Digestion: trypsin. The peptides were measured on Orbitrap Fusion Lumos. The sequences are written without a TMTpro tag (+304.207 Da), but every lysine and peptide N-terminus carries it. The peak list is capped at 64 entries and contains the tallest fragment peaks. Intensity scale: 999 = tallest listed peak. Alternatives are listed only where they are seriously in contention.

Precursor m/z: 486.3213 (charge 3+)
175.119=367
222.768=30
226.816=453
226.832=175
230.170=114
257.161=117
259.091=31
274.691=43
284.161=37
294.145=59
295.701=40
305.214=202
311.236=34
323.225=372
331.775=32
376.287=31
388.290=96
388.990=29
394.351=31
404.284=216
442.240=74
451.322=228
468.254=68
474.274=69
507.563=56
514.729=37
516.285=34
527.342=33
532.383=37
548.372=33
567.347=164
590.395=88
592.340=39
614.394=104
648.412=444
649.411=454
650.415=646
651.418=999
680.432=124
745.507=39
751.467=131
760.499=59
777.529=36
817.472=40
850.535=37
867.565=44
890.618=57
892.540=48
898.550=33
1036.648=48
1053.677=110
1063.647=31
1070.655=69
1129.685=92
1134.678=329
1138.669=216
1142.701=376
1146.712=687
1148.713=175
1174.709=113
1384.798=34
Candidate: VYLAVKR
Confidence: 99%
PTMs: only the fixed ones | Calculated monoisotopic mass: 1455.9423 Da | Backbone bonds with an ion: 6 of 6 | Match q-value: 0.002 | Neutral mass: 1455.942 Da
Explained peaks:
175.119=367 = y1
222.768=30 = unknown
226.816=453 = unknown
226.832=175 = unknown
230.170=114 = unknown
257.161=117 = unknown
259.091=31 = unknown
274.691=43 = unknown
284.161=37 = unknown
294.145=59 = unknown
295.701=40 = y2-NH3²⁺
305.214=202 = tag ion
311.236=34 = unknown
323.225=372 = unknown
331.775=32 = unknown
376.287=31 = a1
388.290=96 = unknown
388.990=29 = unknown
394.351=31 = unknown
404.284=216 = b1
442.240=74 = unknown
451.322=228 = unknown
468.254=68 = unknown
474.274=69 = unknown
507.563=56 = unknown
514.729=37 = unknown
516.285=34 = unknown
527.342=33 = y6²⁺
532.383=37 = unknown
548.372=33 = unknown
567.347=164 = b2
590.395=88 = y2-NH3
592.340=39 = unknown
614.394=104 = unknown
648.412=444 = unknown
649.411=454 = unknown
650.415=646 = unknown
651.418=999 = unknown
680.432=124 = b3
745.507=39 = unknown
751.467=131 = b4
760.499=59 = y4-NH3
777.529=36 = y4
817.472=40 = unknown
850.535=37 = b5
867.565=44 = unknown
890.618=57 = y5
892.540=48 = unknown
898.550=33 = unknown
1036.648=48 = y6-NH3
1053.677=110 = y6
1063.647=31 = unknown
1070.655=69 = unknown
1129.685=92 = unknown
1134.678=329 = unknown
1138.669=216 = unknown
1142.701=376 = unknown
1146.712=687 = unknown
1148.713=175 = unknown
1174.709=113 = unknown
1384.798=34 = unknown